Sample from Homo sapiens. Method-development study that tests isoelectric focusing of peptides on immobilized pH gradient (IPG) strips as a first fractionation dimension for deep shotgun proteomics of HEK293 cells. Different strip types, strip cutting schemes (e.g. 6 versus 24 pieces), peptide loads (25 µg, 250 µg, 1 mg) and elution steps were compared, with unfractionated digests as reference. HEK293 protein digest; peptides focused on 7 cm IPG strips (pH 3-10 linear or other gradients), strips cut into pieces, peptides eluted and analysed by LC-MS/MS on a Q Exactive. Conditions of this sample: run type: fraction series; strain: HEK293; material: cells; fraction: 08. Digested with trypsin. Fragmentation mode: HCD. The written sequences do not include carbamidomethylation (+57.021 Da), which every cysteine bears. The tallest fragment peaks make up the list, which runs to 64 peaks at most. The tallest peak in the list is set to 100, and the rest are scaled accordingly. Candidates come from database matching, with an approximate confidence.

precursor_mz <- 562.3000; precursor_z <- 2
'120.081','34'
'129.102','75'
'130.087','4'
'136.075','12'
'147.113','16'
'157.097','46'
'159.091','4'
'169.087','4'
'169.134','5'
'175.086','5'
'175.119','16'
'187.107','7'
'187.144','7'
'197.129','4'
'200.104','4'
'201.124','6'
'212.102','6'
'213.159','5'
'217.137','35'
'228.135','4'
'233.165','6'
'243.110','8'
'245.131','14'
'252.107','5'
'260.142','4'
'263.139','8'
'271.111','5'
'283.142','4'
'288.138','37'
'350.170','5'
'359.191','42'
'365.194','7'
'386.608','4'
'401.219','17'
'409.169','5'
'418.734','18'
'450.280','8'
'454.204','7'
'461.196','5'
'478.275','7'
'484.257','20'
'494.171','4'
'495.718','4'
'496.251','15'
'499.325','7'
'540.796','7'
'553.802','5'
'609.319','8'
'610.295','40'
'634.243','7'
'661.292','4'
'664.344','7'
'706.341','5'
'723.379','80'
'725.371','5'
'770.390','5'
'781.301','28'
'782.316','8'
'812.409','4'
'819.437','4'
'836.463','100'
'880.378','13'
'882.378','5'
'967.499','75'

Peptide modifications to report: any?
Reportable modification: yes; carbamylation on the N-terminus.

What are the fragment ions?
129.10 [a1], 130.09 [y1-NH3], 147.11 [y1], 157.10 [b1], 217.14 [internal ML-CO], 228.14 [internal LN], 245.13 [internal ML], 252.11 [internal NH], 260.14 [a2], 288.14 [b2], 359.19 [y3], 365.19 [internal LNH], 401.22 [b3], 418.73 [y7++], 478.28 [internal LLNH], 484.26 [y8++], 496.25 [y4], 610.30 [y5], 723.38 [y6], 819.44 [y7-NH3], 836.46 [y7], 967.50 [y8]

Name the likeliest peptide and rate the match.
[Carbamyl]-IMLLNHPDK [99%]

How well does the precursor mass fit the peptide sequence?
Calc. m/z 562.3001, error -0.1 ppm.

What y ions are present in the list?
y1, y3, y4, y5, y6, y7 and y8.